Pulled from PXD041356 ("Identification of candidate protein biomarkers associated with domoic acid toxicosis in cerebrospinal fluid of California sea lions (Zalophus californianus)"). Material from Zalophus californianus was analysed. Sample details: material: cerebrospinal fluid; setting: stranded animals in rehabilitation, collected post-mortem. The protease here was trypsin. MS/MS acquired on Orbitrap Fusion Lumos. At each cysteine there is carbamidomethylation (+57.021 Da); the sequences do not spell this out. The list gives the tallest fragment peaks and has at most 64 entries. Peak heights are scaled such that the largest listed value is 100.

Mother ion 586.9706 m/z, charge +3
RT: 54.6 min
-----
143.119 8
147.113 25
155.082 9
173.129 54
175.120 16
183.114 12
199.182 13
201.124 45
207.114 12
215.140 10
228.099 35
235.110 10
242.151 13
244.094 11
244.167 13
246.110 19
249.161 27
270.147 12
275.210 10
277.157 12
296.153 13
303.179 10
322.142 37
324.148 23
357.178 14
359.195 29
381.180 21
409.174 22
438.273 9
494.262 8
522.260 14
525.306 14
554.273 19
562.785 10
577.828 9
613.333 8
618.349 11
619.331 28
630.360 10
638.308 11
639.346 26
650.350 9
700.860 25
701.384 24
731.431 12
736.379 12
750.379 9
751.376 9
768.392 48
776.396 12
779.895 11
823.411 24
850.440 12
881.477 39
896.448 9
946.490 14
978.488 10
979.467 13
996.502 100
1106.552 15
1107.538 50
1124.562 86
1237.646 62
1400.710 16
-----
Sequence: ISSAYLQDIENSYKK (confident)
Elemental formula: C78H123N19O27
Calculated monoisotopic mass: 1757.8836 Da
Error: +3.6 ppm
Bonds covered: 14 of 14
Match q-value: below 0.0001
Organism: Zalophus californianus
Observed mass: 1757.890 Da
Assigned peaks: 147.113 (y1+), 275.210 (y2+), 438.273 (y3+), 525.306 (y4+), 639.346 (y5+), 768.392 (y6+), 881.477 (y7+), 996.502 (y8+), 1124.562 (y9+), 562.785 (y9++), 1237.646 (y10+), 619.331 (y10++), 1400.710 (y11+), 700.860 (y11++), 736.379 (y12++), 779.895 (y13++), 823.411 (y14++), 201.124 (b2+), 359.195 (b4+), 522.260 (b5+), 750.379 (y6-H2O+), 978.488 (y8-H2O+), 1106.552 (y9-H2O+), 1107.538 (y9-NH3+), 554.273 (y9-NH3++), 183.114 (b2-H2O+), 270.147 (b3-H2O+), 173.129 (a2+), 494.262 (a5+), 207.114 (AY-CO internal), 228.099 (SSA-H2O internal), 235.110 (AY internal), 242.151 (LQ internal), 244.094 (QD internal), 246.110 (SSA internal), 249.161 (YL-CO internal), 277.157 (YL internal), 322.142 (SAY internal), 357.178 (LQD internal), 409.174 (SSAY internal)